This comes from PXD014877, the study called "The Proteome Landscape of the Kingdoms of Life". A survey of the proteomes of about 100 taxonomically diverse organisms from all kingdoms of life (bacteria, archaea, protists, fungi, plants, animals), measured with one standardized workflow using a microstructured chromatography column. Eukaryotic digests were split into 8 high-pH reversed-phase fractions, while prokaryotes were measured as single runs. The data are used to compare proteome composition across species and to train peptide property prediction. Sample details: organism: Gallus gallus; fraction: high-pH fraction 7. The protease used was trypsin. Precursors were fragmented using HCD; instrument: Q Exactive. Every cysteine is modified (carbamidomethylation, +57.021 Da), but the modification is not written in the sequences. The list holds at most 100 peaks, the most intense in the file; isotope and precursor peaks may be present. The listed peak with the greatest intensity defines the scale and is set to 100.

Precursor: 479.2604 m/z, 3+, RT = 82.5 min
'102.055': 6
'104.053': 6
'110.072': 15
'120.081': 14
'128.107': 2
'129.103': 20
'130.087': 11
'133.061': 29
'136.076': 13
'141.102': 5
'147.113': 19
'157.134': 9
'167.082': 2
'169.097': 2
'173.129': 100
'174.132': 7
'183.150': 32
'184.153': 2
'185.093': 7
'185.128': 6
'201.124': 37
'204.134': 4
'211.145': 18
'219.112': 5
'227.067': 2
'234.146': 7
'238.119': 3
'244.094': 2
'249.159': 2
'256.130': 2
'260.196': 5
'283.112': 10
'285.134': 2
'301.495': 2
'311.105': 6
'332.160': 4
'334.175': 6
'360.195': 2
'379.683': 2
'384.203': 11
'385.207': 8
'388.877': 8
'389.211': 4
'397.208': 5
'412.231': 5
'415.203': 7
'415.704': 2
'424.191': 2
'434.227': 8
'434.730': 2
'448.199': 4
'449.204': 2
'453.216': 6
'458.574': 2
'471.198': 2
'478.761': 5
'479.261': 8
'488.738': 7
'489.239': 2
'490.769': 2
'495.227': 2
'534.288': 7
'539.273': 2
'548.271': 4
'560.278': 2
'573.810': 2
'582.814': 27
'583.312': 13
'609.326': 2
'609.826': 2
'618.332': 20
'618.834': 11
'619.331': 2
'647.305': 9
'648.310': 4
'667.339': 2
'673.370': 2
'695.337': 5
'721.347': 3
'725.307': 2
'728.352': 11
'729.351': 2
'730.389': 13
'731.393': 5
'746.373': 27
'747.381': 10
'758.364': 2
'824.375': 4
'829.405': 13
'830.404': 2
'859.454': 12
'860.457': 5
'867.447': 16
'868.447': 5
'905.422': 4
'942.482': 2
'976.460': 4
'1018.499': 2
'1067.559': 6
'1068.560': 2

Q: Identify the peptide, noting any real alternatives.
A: SLAPSIHGHEFIK
Confidence: 0.99

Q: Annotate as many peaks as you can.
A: 173.13 (a2), 201.12 (b2), 582.81 (y10(2+)), 618.33 (y11(2+)), 129.10 (y1-H2O), 147.11 (y1), 867.45 (y7), 110.07 (H immonium), 120.08 (F immonium), 730.39 (y6), 583.31 (y10(2+)+i), 618.83 (y11(2+)+i), 130.09 (y1-NH3), 157.13 (internal LA-CO), 388.88 (y10(3+)), 479.26 (precursor(3+)), 434.23 (y7(2+)), 534.29 (y9(2+)), 185.09 (internal PS), 174.13 (a2+i), 185.13 (internal LA), 1067.56 (y9), 102.06 (E immonium), 868.45 (y7+i), 141.10 (internal AP-CO), 260.20 (y2), 731.39 (y6+i), 204.13 (y3(2+)), 389.21 (y10(3+)+i), 238.12 (internal APS-H2O), 609.33 (y11-H2O(2+)), 573.81 (y10-H2O(2+)), 434.73 (y7(2+)+i), 169.10 (internal AP), 609.83 (y11-H2O(2+)+i), 619.33 (y11(2+)+2i), 256.13 (internal APS), 673.37 (y5), 471.20 (internal GHEF), 167.08 (internal PS-H2O), 1068.56 (y9+i), 490.77 (y8(2+))
Looks chimeric with: M[Oxidation]YIALTGMQHAGK (3+), giving 311.11 (b2), 412.23 (y4), 424.19 (b3), 495.23 (b4), 728.35 (y7), 942.48 (y9)